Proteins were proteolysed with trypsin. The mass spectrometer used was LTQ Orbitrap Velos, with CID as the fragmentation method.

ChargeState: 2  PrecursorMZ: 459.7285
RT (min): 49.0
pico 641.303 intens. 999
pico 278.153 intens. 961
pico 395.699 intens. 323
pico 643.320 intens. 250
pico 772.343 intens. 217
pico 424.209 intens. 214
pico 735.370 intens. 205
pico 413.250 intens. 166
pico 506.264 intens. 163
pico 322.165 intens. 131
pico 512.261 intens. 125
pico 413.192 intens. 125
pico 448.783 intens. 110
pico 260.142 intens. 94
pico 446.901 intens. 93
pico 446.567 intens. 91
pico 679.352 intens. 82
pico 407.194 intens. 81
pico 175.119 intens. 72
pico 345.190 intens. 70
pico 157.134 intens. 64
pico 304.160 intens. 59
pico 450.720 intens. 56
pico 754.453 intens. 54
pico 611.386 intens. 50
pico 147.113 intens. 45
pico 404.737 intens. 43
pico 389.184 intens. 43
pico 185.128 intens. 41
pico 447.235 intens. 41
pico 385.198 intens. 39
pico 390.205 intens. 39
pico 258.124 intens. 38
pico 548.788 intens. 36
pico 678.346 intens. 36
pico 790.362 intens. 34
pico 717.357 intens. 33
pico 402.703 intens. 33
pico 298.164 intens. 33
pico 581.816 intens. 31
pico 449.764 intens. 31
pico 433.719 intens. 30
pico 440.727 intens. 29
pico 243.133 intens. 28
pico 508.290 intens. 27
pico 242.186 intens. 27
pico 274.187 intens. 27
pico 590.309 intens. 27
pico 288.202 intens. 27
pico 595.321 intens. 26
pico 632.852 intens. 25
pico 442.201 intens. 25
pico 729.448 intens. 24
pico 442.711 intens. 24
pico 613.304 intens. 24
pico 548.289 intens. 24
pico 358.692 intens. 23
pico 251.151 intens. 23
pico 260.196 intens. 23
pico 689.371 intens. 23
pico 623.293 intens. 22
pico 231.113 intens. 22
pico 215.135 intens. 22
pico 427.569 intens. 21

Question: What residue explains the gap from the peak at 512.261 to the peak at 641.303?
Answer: The spacing comes out at 129.042. That corresponds to glutamate (E), residue mass 129.043.

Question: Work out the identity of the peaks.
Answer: 147.113 y1 +K; 278.153 y2 +M; 407.194 y3 +E; 506.264 y4 +V; 643.320 y5 +H; 322.165 y5++; 395.699 y6++ +F; 424.209 y7++ +G; 413.192 b4; 512.261 b5 +V; 641.303 b6 +E; 772.343 b7 +M; 260.142 y2-H2O; 389.184 y3-H2O; 258.124 b3-H2O; 623.293 b6-H2O; 385.198 a4; 613.304 a6; 450.720 p-H2O++

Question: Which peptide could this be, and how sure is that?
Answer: AGFHVEMK 0.99

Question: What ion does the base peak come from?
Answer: Assignment for m/z 641.303: b6, i.e. the first 6 residues (AGFHVE), charge 1+.

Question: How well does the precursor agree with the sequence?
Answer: Using the theoretical m/z of 459.7287, one obtains an error of -0.5 ppm.